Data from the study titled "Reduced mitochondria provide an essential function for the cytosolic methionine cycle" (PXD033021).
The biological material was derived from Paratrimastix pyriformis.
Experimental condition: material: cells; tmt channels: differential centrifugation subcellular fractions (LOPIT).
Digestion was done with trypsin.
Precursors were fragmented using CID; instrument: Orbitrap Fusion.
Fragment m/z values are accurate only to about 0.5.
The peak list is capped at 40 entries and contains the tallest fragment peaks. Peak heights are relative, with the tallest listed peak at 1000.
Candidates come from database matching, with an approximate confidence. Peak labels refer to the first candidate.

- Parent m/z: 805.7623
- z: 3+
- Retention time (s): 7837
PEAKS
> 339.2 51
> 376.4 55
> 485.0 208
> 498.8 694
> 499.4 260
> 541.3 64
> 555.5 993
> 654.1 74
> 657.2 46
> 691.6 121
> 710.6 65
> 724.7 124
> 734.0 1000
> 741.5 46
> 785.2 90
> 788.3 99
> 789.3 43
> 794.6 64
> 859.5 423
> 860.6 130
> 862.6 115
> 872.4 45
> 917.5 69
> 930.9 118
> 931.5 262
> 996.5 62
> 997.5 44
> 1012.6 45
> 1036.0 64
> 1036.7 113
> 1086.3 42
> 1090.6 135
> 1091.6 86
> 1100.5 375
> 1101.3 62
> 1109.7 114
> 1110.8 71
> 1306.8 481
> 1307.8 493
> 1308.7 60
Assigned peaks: 555.5 y5, 1306.8 y12, 710.6 y13(2+) +L, 859.5 b6, 996.5 b7 +H, 498.8 b7(2+), 1109.7 b8 +L, 741.5 b12(2+), 862.6 b14(2+) +EI, 930.9 b15(2+) +H, 1036.0 b17(2+) +PL, 1100.5 b18(2+) +Q, 734.0 b18(3+), 917.5 y8-17, 860.6 b6 M+1, 997.5 b7 M+1, 1110.8 b8 M+1, 1307.8 y12 M+1
Candidate peptides:
1) (tmt)-INEAMAHLPGFAEIHPLQPT [confident]
PTMs: a TMT 6/10/11-plex tag on the N-terminus; Calculated monoisotopic mass: 2414.2619 Da; Error: +1.3 ppm; Explained intensity: 71%; Bonds covered: 8 of 19; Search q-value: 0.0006; Neutral mass: 2414.265 Da; Cleavage: one end was not made by the enzyme